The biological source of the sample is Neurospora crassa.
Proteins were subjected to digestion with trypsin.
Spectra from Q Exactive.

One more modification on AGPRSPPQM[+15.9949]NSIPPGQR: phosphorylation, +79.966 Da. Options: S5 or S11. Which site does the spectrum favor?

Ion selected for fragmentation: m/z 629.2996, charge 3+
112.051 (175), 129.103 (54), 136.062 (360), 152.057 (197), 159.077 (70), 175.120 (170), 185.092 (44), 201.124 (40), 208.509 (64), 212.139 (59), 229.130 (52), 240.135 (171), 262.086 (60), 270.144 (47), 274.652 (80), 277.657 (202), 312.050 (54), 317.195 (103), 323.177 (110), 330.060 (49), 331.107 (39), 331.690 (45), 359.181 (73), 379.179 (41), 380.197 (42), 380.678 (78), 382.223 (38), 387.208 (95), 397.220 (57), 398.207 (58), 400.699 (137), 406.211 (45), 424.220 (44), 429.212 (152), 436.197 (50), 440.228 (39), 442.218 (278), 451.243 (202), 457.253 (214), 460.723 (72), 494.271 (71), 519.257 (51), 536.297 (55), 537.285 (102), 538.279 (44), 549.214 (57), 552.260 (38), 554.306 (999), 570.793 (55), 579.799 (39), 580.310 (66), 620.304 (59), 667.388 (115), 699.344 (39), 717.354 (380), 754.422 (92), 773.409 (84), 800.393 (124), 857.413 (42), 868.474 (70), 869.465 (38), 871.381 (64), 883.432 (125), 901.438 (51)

The modified site is S5, giving AGPRS[+79.9663]PPQM[+15.9949]NSIPPGQR. The site that agrees with y7 at 754.422, y8 at 868.474 and b8 at 871.381 is S5 and not S11.

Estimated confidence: probable
Annotation: y5 554.306; y4 457.253; b5-H3PO4 451.243; y5++ 277.657; y1 175.120; y6 667.388; b7-H3PO4++ 323.177; y5-NH3 537.285; b8-H3PO4++ 387.208; y7 754.422; b8-H3PO4 773.409; b6-H3PO4++ 274.652; b9-H3PO4++ 460.723; y8 868.474; b8 871.381; int(M[+15.9949]N) 262.086; b5 549.214; y4++ 229.130; b8++ 436.197; int(PPGQ) 380.197; int(SI) 201.124; y4-NH3 440.228; b4 382.223